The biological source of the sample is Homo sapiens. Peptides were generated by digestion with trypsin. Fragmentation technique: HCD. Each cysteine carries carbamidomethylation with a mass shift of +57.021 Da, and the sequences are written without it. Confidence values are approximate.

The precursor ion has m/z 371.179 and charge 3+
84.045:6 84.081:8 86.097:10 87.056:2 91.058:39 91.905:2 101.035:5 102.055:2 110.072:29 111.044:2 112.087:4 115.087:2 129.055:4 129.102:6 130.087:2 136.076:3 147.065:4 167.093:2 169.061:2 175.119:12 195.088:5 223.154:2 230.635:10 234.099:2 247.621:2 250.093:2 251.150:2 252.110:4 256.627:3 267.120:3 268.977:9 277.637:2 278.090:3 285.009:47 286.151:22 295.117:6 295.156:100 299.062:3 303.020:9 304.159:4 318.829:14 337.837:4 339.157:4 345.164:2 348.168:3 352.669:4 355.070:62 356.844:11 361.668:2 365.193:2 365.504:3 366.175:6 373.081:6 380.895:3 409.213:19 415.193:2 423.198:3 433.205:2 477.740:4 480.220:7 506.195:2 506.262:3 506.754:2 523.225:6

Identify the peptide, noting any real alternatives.
[Carbamyl]-GGHLDERER
Match probability: 99%

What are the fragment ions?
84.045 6 imm E-H2O
84.081 8 ?
86.097 10 imm L/I
87.056 2 ?
91.058 39 ?
91.905 2 ?
101.035 5 b1
102.055 2 imm E
110.072 29 imm H
111.044 2 ?
112.087 4 imm R-NH3
115.087 2 ?
129.055 4 ?
129.102 6 ?
130.087 2 ?
136.076 3 ?
147.065 4 ?
167.093 2 int GH-CO
169.061 2 ?
175.119 12 y1
195.088 5 int GH
223.154 2 int HL-CO
230.635 10 y3 2+
234.099 2 ?
247.621 2 ?
250.093 2 ?
251.150 2 int HL
252.110 4 ?
256.627 3 ?
267.120 3 a3
268.977 9 ?
277.637 2 ?
278.090 3 ?
285.009 47 ?
286.151 22 y2-H2O
295.117 6 b3
295.156 100 y4 2+
299.062 3 ?
303.020 9 ?
304.159 4 y2
318.829 14 y7 3+
337.837 4 y8 3+
339.157 4 ?
345.164 2 ?
348.168 3 ?
352.669 4 y5 2+
355.070 62 ?
356.844 11 ?
361.668 2 ?
365.193 2 ?
365.504 3 p-NH3 3+
366.175 6 int HLD
373.081 6 ?
380.895 3 ?
409.213 19 y6 2+
415.193 2 int ERE
423.198 3 int GHLD
433.205 2 ?
477.740 4 y7 2+
480.220 7 ?
506.195 2 ?
506.262 3 ?
506.754 2 ?
523.225 6 b5